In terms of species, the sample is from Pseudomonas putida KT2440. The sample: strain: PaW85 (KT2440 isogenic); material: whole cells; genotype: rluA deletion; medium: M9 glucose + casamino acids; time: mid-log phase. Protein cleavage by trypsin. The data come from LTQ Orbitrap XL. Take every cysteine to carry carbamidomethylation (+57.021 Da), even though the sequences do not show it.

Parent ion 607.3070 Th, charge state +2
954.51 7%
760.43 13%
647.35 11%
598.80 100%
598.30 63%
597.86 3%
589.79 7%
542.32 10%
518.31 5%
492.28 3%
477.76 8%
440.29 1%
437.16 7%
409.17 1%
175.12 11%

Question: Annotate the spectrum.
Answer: 175.12 (y1), 437.16 (b4-NH3), 477.76 (y8 2+), 518.31 (y4), 598.30 (parent-H2O 2+), 598.80 (parent-NH3 2+), 647.35 (y5), 760.43 (y6), 954.51 (y8)

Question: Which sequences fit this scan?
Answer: QMGHLESQKR
ID confidence: near certain